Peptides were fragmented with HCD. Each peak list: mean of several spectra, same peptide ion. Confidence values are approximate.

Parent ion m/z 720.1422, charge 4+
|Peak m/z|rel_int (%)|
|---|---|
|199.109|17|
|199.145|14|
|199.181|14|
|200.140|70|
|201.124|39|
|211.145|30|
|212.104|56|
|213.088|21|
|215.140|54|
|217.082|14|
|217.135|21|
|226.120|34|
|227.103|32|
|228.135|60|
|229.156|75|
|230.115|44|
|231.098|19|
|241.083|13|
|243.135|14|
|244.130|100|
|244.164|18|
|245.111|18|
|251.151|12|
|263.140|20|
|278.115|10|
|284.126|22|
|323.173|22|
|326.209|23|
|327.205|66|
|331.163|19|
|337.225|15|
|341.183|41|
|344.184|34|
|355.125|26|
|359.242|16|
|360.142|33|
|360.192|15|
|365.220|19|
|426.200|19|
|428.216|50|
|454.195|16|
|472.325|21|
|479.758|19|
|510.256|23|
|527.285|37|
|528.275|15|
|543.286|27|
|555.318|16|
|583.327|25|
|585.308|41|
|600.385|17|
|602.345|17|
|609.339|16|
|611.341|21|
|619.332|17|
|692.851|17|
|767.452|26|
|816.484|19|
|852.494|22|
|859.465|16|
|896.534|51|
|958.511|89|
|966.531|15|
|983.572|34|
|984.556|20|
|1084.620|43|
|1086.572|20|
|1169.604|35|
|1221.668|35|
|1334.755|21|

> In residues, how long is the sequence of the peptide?
Its length is 27 residues.

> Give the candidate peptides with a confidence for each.
NLVLDIDYNDAVVVIHTSPGAAQLIAR [99%]

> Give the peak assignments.
a2 200.14, internal PGA 226.12, b2 228.14, b3 327.21, y3 359.24, y4 472.33, b5 555.32, y5 600.39, y12-18^2 602.35, y12^2 611.34, y16^2 816.48, y9 896.53, y19^2 966.53, y10 983.57, y11 1084.62, y12 1221.67, y13 1334.76

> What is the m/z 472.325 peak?
m/z 472.325 is y4: the last 4 residues (LIAR), charge 1+.

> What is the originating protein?
Arginine repressor (argR, P0A6D0), residues 84 to 110.

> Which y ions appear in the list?
y3, y4, y5, y9, y10, y11, y12, y13, y16 and y19.

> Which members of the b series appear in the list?
b2, b3 and b5.